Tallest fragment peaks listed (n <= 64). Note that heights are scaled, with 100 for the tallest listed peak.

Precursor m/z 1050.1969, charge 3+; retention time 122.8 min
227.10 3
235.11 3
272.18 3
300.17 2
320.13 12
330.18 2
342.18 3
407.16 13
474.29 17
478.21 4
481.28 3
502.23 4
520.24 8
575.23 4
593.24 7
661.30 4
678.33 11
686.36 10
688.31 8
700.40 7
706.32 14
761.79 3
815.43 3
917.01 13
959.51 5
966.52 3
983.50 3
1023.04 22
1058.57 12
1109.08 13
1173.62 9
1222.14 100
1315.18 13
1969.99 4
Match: LSFGDWPETAPDAVLAERPLPAEPDWLR
Confidence in the match: good
Competing matches: none
PTMs: none | Molecular formula: C145H214N36O43 | Monoisotopic mass: 3147.5665 Da | Precursor error: +0.7 ppm | Share of listed intensity explained: 86% | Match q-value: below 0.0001 | Protein: DNA 3'-5' helicase (Pden_2794, A1B5T4) | Protein positions: 885-912 | Order not shown by the fragments: L1-D5, P11-D12, A13-L20, P21-E23, P24-D25, W26-R28
What each peak is: 227.10 = int. PE, 235.11 = int. SF, 272.18 = int. WL-CO, 300.17 = int. WL, 320.13 = int. FGD, 330.18 = b3-H2O, 407.16 = int. SFGD, 474.29 = y3, 502.23 = b5-H2O, 520.24 = b5, 678.33 = a6, 686.36 = y5, 688.31 = b6-H2O, 706.32 = b6, 917.01 = y16(2+), 983.50 = y8, 1023.04 = y18(2+), 1058.57 = y19(2+), 1109.08 = y20(2+), 1173.62 = y21(2+), 1222.14 = y22(2+), 1315.18 = y23(2+)

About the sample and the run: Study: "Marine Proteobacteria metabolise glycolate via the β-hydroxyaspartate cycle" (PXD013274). Organism: Paracoccus denitrificans PD1222. Conditions of this sample: strain: PD1222; material: cells; time: mid-exponential phase; extract: SDS lysate, tryptic peptides (SP3). Enzyme used for proteolysis: trypsin. Run on Q Exactive.